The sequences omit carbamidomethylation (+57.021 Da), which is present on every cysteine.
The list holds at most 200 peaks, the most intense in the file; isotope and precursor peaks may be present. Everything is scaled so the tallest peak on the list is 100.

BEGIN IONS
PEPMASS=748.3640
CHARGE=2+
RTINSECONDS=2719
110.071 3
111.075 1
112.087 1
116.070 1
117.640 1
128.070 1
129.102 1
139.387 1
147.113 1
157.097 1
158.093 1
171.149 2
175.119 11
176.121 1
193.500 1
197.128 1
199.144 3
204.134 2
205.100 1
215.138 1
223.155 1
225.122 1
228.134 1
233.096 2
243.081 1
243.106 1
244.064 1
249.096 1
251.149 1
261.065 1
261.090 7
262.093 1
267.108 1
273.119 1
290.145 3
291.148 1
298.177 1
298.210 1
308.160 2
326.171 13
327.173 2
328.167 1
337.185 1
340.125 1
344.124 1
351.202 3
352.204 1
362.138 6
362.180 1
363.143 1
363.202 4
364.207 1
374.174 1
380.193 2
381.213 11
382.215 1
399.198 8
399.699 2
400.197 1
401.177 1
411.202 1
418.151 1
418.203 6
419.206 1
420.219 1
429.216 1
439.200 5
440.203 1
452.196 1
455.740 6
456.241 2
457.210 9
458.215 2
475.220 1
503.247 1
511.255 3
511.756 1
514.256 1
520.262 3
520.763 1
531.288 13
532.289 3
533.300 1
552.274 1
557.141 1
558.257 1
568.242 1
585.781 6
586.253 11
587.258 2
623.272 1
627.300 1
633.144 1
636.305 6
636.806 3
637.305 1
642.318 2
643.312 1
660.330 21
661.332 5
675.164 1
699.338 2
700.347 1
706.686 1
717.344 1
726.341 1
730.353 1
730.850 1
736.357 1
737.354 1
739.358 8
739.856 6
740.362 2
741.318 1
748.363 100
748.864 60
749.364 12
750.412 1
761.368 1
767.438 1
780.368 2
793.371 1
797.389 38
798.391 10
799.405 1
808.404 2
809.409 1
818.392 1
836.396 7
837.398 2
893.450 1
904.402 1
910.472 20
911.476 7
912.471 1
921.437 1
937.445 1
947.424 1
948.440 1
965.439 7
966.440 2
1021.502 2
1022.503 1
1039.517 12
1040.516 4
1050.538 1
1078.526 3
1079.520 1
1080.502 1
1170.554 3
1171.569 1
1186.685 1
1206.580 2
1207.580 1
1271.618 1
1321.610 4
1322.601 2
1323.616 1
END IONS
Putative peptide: (pyro)-QLTMELHELQDR
ID confidence: secure, 99%
PTMs: cyclisation to pyroglutamate on the N-terminus
Formula: C63H102N18O22S
Calculated mass: 1494.7137 Da
Precursor error: -0.2 ppm
Explained intensity: 91%
Precursor neutral mass: 1494.713 Da
Stretches of unproven order: Q1-L2
Ion assignments:
prec²⁺ 748.363
prec²⁺ isotope 748.864
y6 797.389
y5 660.330
y7 910.472
b3 326.171
y4 531.288
prec²⁺ 2nd isotope 749.364
y8 1039.517
b5 586.253
y1 175.119
y6 isotope 798.391
b4 457.210
y6²⁺ 399.198
prec-H2O²⁺ 739.358
y7 isotope 911.476
b8 965.439
internal ME 261.090
b7 836.396
prec-H2O²⁺ isotope 739.856
y3 418.203
internal TME 362.138
y10²⁺ 636.305
y7²⁺ 455.740
y9²⁺ 585.781
y5 isotope 661.332
b4-H2O 439.200
b11 1321.610
y8 isotope 1040.516
y9 1170.554
b9 1078.526
y2 290.145
y8-H2O²⁺ 511.255
y8²⁺ 520.262
y10²⁺ isotope 636.806
y4 isotope 532.289
immonium H 110.071
prec-H2O²⁺ 2nd isotope 740.362
y5-H2O 642.318
b8 isotope 966.440
a7 808.404
y6²⁺ isotope 399.699
b7 isotope 837.398
b5 isotope 587.258
b6 699.338
internal TM 233.096
b10 1206.580
y8-H2O 1021.502
b3-H2O 308.160
y7²⁺ isotope 456.241
internal ELH 380.193
b4 isotope 458.215
y6-NH3 780.368
b3 isotope 327.173
b9 isotope 1079.520
internal LH 251.149
y8²⁺ isotope 520.763
a8 937.445
y8-H2O²⁺ isotope 511.756
y2-NH3 273.119
a2 197.128
a4 429.216
internal TM-CO 205.100
y8-H2O isotope 1022.503
b10 isotope 1207.580
a5 558.257
y3 isotope 419.206
b5-H2O 568.242
b8-H2O 947.424
a3 298.177
internal HE 267.108
b4-H2O isotope 440.203
internal ELH-H2O 362.180
internal MEL 374.174
y6²⁺ 2nd isotope 400.197
y10-H2O²⁺ 627.300
y7 2nd isotope 912.471
y7-NH3 893.450
internal TME isotope 363.143
y3-NH3 401.177
a7 isotope 809.409
b6 isotope 700.347
y1-NH3 158.093
internal ME isotope 262.093
b7-H2O 818.392
internal LH-CO 223.155
y10²⁺ 2nd isotope 637.305
y4-NH3 514.256
internal TME-H2O 344.124
y1 isotope 176.121
b2 225.122
internal LTME 475.220
internal LT 215.138
y2 isotope 291.148
internal HE-H2O 249.096
immonium R-NH3 112.087
internal ME-H2O 243.081
immonium H isotope 111.075

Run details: Species: Homo sapiens. Digested with trypsin. Fragmentation | HCD.